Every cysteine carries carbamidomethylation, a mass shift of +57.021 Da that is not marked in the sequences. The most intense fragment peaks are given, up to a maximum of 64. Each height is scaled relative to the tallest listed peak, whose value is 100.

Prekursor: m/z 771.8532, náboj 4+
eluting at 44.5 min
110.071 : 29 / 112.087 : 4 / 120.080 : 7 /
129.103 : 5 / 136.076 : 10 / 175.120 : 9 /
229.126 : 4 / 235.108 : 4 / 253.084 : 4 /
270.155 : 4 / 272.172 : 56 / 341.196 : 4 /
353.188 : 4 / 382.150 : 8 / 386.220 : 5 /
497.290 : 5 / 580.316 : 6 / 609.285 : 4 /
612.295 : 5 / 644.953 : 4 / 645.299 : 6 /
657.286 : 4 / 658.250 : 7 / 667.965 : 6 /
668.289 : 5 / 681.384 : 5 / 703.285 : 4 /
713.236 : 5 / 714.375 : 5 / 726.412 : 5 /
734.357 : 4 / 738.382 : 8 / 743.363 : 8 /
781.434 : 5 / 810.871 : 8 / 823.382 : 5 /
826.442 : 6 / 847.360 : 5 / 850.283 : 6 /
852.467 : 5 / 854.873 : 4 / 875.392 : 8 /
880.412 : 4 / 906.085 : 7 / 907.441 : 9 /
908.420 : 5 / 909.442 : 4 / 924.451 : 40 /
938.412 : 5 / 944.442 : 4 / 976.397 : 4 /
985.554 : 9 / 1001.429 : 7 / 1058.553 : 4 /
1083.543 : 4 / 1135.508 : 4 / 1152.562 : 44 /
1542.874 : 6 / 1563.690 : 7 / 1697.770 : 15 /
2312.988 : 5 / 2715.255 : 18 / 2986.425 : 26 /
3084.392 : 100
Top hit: RFLYTGADLDHSEDEHDFIVERS(ph)PR
Certainty: 50%
Other possibilities: RFIYTGADLDHSEDEHDFIVERS(ph)PR (confidence 50%)
Observed mass: 3083.384 Da
Fragment matches, assuming the first:
immonium H: 110.071
immonium R-NH3: 112.087
immonium F: 120.080
immonium Y: 136.076
y1: 175.120
y2: 272.172
b5++: 341.196
y4-H3PO4: 497.290
b4: 580.316
y15+++: 644.953
b17+++: 667.965
b5: 681.384
b6: 738.382
b14++: 810.871
y6: 823.382
y13++: 854.873
b15++: 875.392
b8-NH3: 907.441
b8: 924.451
b23+++: 938.412
y8-H3PO4: 985.554
b17++: 1001.429
y8: 1083.543
b10: 1152.562
y14-H3PO4: 1697.770
b23-H3PO4: 2715.255
p: 3084.392

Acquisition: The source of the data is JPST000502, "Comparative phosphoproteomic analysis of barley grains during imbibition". The study asks how after-ripening, which reduces grain dormancy, changes phosphosignaling in barley embryos during water imbibition. Freshly harvested and after-ripened half-grains were imbibed for 0, 1, 3 and 10 h, and the phosphoproteomes of the dissected embryos were compared. Experimental condition: organism: Hordeum vulgare; strain: Golden Promise; material: embryo; extract: phosphopeptide enrichment (HAMMOC, titania). Proteins were subjected to digestion with trypsin. These spectra were measured on TripleTOF 5600.